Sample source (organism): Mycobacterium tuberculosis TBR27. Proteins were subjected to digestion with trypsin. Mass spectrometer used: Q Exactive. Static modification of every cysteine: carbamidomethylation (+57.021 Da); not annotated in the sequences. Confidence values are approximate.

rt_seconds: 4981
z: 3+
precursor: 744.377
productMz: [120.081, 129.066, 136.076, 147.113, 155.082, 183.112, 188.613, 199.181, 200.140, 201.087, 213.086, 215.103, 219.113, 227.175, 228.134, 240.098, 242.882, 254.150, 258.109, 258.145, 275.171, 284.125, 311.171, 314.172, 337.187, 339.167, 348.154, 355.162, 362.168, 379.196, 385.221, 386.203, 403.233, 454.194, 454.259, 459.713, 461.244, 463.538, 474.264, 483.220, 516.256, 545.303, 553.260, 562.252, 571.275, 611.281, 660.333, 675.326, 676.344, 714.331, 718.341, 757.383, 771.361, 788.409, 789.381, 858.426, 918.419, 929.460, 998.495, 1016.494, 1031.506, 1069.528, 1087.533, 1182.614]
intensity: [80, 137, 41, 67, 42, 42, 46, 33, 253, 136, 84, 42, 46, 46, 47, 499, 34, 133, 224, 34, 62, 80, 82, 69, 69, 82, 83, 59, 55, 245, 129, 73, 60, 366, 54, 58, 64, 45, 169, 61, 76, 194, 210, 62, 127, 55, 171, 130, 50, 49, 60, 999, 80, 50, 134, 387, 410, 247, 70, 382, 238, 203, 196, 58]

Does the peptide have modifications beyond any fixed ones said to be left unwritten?
No, nothing to report.

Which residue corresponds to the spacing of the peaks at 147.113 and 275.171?
Gap: 128.058 | Match: glutamine (Q) | Residue mass: 128.059

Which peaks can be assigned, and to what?
147.113: y1 +K | 275.171: y2 +Q | 403.233: y3 +Q | 474.264: y4 +A | 545.303: y5 +A | 660.333: y6 +D | 757.383: y7 +P | 379.196: y7^2+ | 858.426: y8 +T | 929.460: y9 +A | 1016.494: y10 +S | 1087.533: y11 +A | 258.109: b2 +EQ | 571.275: b5 +VDV | 718.341: b6 +F | 789.381: b7 +A | 918.419: b8 +E | 1031.506: b9 +L | 258.145: y2-17 | 385.221: y3-18 | 386.203: y3-17 | 998.495: y10-18 | 1069.528: y11-18 | 1182.614: y12-18 | 240.098: b2-18 | 339.167: b3-18 | 454.194: b4-18 | 553.260: b5-18 | 771.361: b7-18 | 199.181: int. LL-28 | 200.140: int. QV-28 | 201.087: int. AE | 213.086: int. PD | 215.103: int. VD | 219.113: int. FA | 227.175: int. LL | 228.134: int. QV | 284.125: int. PDA | 314.172: int. VDV | 348.154: int. FAE | 355.162: int. PDAA | 362.168: int. DVF | 461.244: int. VDVF | 483.220: int. PDAAQ | 611.281: int. PDAAQQ | 120.081: immonium F

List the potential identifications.
EQVDVFAELLASATPDAAQQK (confidence 99%)

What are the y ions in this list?
y1, y2, y3, y4, y5, y6, y7, y8, y9, y10 and y11.